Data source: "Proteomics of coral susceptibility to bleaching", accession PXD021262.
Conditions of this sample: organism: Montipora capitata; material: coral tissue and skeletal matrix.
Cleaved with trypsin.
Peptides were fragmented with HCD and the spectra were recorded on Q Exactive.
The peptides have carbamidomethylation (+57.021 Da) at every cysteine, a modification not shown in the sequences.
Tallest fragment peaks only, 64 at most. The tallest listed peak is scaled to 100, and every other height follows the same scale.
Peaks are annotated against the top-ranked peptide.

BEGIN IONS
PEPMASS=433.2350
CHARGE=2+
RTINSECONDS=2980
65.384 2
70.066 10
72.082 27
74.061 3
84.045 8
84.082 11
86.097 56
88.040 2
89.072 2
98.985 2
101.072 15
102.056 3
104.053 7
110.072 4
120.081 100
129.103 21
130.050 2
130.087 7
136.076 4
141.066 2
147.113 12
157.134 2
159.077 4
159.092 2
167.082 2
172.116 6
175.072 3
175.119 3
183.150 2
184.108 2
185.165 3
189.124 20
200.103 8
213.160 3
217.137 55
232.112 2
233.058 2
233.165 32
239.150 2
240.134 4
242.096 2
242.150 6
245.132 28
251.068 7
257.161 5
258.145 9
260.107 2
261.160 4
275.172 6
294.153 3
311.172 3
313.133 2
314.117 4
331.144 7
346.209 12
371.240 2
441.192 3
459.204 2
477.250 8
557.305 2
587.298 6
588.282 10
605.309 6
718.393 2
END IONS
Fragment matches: {"y1": 147.113, "y2": 275.172, "y3": 346.209, "y4": 477.250, "y5": 605.309, "y6": 718.393, "b2": 261.160, "y1-H2O": 129.103, "y1-NH3": 130.087, "y2-H2O": 257.161, "y2-NH3": 258.145, "y5-NH3": 588.282, "a2": 233.165, "internal AQ": 200.103, "internal QM-CO": 232.112, "internal LQ": 242.150, "internal QM": 260.107, "internal QMA": 331.144, "internal QMAQ": 459.204, "Q-NH3 immonium": 84.045, "K-NH3 immonium": 84.082, "L/I immonium": 86.097, "Q immonium": 101.072, "M immonium": 104.053, "F immonium": 120.081}
Top hit: FLQMAQK (high)
Modified residues: none; Monoisotopic mass: 864.4528 Da; Precursor mass error: +3.1 ppm; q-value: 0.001; Residues the ladder does not order: none